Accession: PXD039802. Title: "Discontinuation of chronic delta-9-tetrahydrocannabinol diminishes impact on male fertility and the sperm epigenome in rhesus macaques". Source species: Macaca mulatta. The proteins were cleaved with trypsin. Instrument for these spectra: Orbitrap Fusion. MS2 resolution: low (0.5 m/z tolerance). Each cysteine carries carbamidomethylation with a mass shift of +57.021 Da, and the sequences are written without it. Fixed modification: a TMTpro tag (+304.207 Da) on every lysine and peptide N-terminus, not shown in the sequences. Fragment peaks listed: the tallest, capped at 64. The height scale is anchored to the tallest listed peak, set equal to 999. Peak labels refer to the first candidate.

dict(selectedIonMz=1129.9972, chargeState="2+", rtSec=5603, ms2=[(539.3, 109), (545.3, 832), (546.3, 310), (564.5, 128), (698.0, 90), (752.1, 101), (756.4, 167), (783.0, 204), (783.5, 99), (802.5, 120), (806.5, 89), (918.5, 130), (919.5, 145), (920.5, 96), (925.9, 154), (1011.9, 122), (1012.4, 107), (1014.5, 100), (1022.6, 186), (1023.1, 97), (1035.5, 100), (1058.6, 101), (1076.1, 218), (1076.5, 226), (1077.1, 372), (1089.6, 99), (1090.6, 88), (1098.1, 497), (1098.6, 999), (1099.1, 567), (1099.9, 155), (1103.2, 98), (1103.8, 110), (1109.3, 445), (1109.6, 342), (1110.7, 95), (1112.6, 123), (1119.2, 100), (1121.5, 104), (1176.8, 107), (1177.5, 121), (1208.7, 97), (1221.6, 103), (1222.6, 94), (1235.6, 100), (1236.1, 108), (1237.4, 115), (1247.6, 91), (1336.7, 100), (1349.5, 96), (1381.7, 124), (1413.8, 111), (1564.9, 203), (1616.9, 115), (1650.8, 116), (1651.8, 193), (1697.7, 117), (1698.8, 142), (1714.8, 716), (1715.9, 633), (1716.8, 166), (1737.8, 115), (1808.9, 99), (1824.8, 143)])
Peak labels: {"545.3": "y_4", "1035.5": "y_8", "1221.6": "y_9 +W", "539.3": "b_2 +M[Oxidation]S", "1714.8": "b_11", "1697.7": "b_11-NH3", "546.3": "y_4 M+1", "1222.6": "y_9 M+1", "1698.8": "b_11-NH3 M+1", "1715.9": "b_11 M+1"}
Peptide call: M[Oxidation]SPWSEWSQCDPCLR (fairly confident)
Elemental formula: C90[13C]7H144N24[15N]2O30S3 | Theoretical neutral mass: 2257.9879 Da | Bond coverage: 4 of 14 | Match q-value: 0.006 | Order taken from the database: M1-S2, P3-E6, S8-D11, P12-R15